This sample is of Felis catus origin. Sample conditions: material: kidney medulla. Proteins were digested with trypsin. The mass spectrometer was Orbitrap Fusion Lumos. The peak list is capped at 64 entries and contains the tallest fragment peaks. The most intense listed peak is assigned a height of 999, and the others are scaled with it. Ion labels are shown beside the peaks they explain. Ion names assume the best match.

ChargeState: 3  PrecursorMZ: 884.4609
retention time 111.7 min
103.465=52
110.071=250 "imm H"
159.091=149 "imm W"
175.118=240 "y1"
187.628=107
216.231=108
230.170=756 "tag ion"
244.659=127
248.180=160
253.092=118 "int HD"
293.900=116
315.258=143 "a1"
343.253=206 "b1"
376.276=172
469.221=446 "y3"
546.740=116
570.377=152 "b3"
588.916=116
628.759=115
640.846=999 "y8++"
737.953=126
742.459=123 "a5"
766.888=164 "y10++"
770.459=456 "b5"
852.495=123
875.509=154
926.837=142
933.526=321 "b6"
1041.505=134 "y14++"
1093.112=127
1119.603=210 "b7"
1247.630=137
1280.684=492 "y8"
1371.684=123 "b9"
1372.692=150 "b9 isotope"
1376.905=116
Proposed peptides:
- [TMT6plex]-LVQAEYWHDPIK[TMT6plex]EDMYR - 0.99
Molecular formula: C116[13C]8H185N27[15N]2O33S | Monoisotopic mass: 2650.3619 Da | Mass error: -0.4 ppm | Intensity explained: 73% | Bonds covered: 8 of 16 | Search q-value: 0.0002